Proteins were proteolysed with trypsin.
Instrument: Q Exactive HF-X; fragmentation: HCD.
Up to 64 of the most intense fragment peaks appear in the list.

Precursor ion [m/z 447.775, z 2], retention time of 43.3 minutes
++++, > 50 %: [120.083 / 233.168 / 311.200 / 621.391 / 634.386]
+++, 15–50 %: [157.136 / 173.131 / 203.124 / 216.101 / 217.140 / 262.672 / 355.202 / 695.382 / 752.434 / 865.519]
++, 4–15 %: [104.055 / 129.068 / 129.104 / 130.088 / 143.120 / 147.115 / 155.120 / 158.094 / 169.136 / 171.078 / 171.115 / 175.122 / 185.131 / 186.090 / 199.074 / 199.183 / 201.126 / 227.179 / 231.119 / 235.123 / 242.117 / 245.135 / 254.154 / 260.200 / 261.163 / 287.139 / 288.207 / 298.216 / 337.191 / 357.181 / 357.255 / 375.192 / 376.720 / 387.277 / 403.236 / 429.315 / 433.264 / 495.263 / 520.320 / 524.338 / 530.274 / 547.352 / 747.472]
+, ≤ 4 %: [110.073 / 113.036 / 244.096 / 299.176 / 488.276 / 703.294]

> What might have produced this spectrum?
FLSSSLIK [0.99]

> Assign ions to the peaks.
mz,ion
120.083,immonium F
129.104,y1-H2O
130.088,y1-NH3
147.115,y1
233.168,a2
260.200,y2
261.163,b2
375.192,LSSS internal
547.352,y5
634.386,y6
747.472,y7

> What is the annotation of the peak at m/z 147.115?
Ion y1 is the peak at m/z 147.115: the last residue (K), charge 1+.

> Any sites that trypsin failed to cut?
There are none.

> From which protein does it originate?
Phosphopantetheine adenylyltransferase (coaD, A0AAW8R799, Carnobacterium divergens), residues 127 to 134 (shared; other genes: 1).